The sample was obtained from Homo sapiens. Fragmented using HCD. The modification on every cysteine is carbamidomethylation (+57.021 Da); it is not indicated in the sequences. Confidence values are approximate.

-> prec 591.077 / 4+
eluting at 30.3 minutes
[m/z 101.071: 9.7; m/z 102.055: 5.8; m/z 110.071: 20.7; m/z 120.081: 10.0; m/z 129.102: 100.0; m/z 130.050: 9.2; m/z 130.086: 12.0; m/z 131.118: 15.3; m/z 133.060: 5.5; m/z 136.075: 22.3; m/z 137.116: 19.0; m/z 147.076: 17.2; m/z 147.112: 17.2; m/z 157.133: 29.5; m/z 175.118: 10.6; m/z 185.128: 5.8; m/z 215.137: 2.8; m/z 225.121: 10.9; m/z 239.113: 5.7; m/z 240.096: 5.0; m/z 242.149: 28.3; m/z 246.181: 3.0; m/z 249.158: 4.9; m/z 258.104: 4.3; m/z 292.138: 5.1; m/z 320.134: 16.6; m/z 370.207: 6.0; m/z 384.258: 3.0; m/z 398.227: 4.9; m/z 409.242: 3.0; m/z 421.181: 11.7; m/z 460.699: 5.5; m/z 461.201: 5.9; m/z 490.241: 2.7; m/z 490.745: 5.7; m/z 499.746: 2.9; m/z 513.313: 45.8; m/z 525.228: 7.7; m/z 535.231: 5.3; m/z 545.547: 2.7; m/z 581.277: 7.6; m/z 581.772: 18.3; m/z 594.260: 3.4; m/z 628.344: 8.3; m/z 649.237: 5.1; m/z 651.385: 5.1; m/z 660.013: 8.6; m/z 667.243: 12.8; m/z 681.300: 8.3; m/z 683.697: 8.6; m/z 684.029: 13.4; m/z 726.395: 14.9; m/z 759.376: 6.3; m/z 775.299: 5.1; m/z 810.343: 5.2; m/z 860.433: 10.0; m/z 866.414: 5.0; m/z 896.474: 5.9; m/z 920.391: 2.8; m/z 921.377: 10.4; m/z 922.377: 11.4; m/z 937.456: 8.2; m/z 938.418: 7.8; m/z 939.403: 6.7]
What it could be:
  ALKAWGGKKENLKAAQEEYVK [high, 90%]
PTMs: none
Theoretical neutral mass: 2360.2852 Da
Intensity explained: 40%
Cleavages seen: 9 of 20
Protein match: Fructose-bisphosphate aldolase A (ALDOA, P04075)
Organism: Homo sapiens
Peak labels: immonium Q 101.071 | immonium E 102.055 | y1-H2O 129.102 | y1-NH3 130.086 | immonium Y 136.075 | y1 147.112 | a2 157.133 | b2 185.128 | y2 246.181 | b4 384.258 | b8-NH3++ 398.227 | y3 409.242 | y17+++ 660.013 | y18+++ 683.697 | y18+++ isotope 684.029 | y19+++ 726.395 | y7 866.414 | y16++ 896.474 | y8 937.456